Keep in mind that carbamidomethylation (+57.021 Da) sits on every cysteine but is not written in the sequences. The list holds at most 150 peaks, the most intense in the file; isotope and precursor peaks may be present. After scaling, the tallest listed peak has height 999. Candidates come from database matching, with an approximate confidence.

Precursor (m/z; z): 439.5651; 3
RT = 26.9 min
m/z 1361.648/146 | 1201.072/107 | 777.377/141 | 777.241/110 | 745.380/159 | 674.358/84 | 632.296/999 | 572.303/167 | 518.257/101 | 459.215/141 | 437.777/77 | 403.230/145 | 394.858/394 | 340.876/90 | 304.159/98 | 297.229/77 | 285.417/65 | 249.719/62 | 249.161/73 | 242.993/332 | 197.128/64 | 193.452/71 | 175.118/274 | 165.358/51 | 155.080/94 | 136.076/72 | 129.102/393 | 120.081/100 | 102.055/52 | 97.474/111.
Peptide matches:
* SKDQILNDVER [confident, 99%]
PTMs: none
Elemental formula: C54H93N17O21
Calculated monoisotopic mass: 1315.6732 Da
Error: +0.2 ppm
Share of listed intensity explained: 44%
Cleavages seen: 7 of 10
Order not shown by the fragments: S1-Q4
Fragment annotation: 102.055 is Imm-E; 175.118 is y1; 304.159 is y2; 403.230 is y3; 459.215 is b4; 518.257 is y4; 572.303 is b5; 632.296 is y5; 745.380 is y6

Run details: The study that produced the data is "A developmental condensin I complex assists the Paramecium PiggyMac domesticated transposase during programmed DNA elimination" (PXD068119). Taxon: Paramecium tetraurelia. Proximity-labelled proteins separated in gel; plugs destained, reduced (DTT), alkylated (IAA), trypsin digested, ZipTip desalted; nano-LC C18 98-min gradient on Q Exactive Plus, positive mode, Top20 HCD DDA. Proteins were cut into peptides with trypsin.